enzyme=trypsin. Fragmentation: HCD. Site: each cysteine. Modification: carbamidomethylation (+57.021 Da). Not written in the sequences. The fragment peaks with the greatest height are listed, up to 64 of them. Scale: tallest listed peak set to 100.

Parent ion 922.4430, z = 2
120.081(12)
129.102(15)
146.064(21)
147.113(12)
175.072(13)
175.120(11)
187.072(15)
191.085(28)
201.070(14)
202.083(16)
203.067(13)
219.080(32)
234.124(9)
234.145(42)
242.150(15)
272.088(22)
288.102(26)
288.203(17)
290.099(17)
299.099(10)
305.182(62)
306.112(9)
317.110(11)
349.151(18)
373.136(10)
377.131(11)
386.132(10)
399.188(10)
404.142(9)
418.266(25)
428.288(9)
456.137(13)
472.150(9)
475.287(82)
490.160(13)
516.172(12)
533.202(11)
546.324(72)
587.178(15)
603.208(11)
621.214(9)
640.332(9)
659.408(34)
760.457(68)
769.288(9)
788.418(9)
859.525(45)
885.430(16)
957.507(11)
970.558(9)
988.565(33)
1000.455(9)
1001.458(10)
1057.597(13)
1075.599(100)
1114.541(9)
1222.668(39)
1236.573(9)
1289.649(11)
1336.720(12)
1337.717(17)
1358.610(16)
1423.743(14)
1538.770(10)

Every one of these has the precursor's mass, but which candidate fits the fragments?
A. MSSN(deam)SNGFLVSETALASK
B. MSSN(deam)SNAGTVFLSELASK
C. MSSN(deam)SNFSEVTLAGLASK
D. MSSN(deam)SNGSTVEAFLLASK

C
Ion types: b and y; matched: 10 for A, 10 for B, 18 for C and 10 for D.

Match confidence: confident
Peak assignments:
y1 147.113
y2 234.145
y3 305.182
y4 418.266
y5 475.287
y6 546.324
y7 659.408
y8 760.457
y9 859.525
y10 988.565
y11 1075.599
y12 1222.668
y13 1336.720
y14 1423.743
y15 1538.770
b2 219.080
b3 306.112
b7 769.288
y1-H2O 129.102
y10-H2O 970.558
y11-H2O 1057.597
b2-H2O 201.070
b3-H2O 288.102
b5-H2O 490.160
a2 191.085
SS internal 175.072
SN internal 202.083
SN(deam) internal 203.067
LAG internal 242.150
SSN(deam)-H2O internal 272.088
SSN(deam) internal 290.099
N(deam)SN-H2O internal 299.099
N(deam)SN internal 317.110
SNF internal 349.151
SSN(deam)S internal 377.131
SN(deam)SN internal 404.142
imm F 120.081
y13 isotope 1337.717